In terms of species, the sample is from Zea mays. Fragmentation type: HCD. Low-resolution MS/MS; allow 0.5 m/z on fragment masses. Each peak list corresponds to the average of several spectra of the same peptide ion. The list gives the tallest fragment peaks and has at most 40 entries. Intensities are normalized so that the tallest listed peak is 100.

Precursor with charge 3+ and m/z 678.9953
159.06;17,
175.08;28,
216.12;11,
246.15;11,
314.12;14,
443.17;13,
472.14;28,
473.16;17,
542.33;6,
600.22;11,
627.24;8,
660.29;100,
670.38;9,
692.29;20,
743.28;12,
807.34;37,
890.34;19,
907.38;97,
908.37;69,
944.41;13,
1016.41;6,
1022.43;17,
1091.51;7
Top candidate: SIIEETGVDAIDTGDDGTVK 0.90
PTMs: none | Calculated mass: 2033.9641 Da | Intensity explained: 52% | Residues whose order the peaks leave open: S1-I3, E5-D9, A10-I11, D12-T18, V19-K20
Assigned peaks: 246.15 (y2); 907.38 (y9); 1091.51 (y11); 314.12 (b3); 443.17 (b4); 944.41 (b9); 890.34 (y9-NH3); 692.29 (b14-H2O++); 807.34 (b16-H2O++); 908.37 (y9 isotope)